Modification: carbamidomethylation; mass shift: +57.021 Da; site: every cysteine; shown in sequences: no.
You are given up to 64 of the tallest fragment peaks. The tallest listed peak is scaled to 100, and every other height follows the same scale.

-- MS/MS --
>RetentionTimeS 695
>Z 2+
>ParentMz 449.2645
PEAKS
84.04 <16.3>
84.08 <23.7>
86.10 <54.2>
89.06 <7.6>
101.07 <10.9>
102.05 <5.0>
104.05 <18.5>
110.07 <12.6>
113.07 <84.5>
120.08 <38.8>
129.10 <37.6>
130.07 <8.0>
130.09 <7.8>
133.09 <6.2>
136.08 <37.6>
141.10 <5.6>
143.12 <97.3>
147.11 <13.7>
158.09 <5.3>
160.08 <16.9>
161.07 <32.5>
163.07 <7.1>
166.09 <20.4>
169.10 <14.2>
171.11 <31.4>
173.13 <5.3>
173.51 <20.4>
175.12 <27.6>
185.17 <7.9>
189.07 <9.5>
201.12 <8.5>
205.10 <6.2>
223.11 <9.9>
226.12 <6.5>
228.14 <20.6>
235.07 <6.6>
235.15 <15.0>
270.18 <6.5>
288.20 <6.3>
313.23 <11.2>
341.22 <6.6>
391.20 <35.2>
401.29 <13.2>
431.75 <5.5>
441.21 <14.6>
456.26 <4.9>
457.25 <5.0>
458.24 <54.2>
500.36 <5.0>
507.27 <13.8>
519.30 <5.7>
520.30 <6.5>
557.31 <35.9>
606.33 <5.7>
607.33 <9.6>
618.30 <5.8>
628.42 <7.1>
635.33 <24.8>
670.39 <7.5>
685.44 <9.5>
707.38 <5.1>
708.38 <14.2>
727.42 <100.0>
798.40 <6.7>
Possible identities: {"AVGIVPGER": 0.99}
Mass error: +7.2 ppm
Share of listed intensity explained: 42%
Bonds covered: 5 of 8
Precursor neutral mass: 896.514 Da
Order not shown by the fragments: A1-V2, P6-E8
Labelled peaks:
  175.12 y1
  458.24 y4
  557.31 y5
  670.39 y6
  727.42 y7
  171.11 b2
  228.14 b3
  341.22 b4
  158.09 y1-NH3
  441.21 y4-NH3
  143.12 a2
  313.23 a4
  270.18 internal VGI
  84.04 immonium E-H2O
  86.10 immonium L/I
  102.05 immonium E
Apparently also in the isolation window: VYQFNAR [z=2] - b3 391.20, y4 507.27, y5 635.33, y6 798.40

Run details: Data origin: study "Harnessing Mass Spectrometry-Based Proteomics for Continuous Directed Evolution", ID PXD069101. Species: Saccharomyces cerevisiae. Enzymatic digestion was performed using trypsin. Peptides were fragmented with HCD.